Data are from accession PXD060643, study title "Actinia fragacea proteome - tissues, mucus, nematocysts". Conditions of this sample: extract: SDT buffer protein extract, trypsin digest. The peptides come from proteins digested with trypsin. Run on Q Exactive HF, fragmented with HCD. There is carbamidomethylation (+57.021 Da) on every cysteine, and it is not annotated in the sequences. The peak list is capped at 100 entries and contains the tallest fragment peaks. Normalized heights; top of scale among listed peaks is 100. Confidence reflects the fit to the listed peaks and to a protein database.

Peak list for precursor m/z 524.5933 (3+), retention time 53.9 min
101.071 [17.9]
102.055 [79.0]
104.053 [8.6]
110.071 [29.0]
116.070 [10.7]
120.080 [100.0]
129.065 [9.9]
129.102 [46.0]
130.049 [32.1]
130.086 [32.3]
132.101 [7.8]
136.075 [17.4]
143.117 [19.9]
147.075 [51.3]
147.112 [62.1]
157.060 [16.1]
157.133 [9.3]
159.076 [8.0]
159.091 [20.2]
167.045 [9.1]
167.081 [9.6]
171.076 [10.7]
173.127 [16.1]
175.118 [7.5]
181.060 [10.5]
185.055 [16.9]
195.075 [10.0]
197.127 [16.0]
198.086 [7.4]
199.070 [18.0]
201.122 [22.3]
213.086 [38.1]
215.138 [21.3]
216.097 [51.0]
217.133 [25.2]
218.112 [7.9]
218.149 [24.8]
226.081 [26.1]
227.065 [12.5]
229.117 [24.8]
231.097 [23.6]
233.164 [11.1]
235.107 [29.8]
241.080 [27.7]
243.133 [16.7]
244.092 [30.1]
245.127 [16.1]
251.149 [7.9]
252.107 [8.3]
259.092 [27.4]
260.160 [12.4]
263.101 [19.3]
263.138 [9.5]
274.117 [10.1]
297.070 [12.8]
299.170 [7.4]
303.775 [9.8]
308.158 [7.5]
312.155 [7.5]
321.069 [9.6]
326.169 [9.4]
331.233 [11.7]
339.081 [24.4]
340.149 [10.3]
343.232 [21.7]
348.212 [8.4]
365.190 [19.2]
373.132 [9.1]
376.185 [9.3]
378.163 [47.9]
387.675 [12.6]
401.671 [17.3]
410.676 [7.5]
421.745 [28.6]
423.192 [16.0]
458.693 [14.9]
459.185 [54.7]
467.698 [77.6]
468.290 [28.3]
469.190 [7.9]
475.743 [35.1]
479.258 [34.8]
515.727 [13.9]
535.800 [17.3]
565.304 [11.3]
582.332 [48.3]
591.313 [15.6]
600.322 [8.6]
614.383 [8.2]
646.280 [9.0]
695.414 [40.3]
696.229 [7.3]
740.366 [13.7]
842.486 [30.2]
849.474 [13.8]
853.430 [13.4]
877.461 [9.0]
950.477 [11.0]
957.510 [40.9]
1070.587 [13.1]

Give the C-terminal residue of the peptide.
Residue: lysine (K).

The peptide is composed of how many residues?
A total of 13 residues.

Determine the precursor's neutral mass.
First m/z − 1.00728, then × 3: 1570.758 Da.

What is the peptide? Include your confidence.
NEEELDFLNHLAK
Certainty: high, 99%
Alternatives: n/a

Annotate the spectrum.
147.112 y1, 218.149 y2, 331.233 y3, 468.290 y4, 582.332 y5, 695.414 y6, 348.212 y6^2, 842.486 y7, 421.745 y7^2, 957.510 y8, 479.258 y8^2, 1070.587 y9, 535.800 y9^2, 600.322 y10^2, 244.092 b2, 373.132 b3, 129.102 y1-H2O, 130.086 y1-NH3, 201.122 y2-NH3, 565.304 y5-NH3, 591.313 y10-H2O^2, 226.081 b2-H2O, 227.065 b2-NH3, 216.097 a2, 365.190 LNH internal, 376.185 LDF internal, 102.055 immonium E, 110.071 immonium H, 120.080 immonium F

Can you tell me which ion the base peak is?
m/z 120.080 is due to immonium F, that is, the immonium ion of phenylalanine.

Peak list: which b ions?
b2 and b3.

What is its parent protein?
Transcription factor A, mitochondrial-like (LOC116297037, A0A6P8I7K1, Actinia tenebrosa), residues 189 to 201.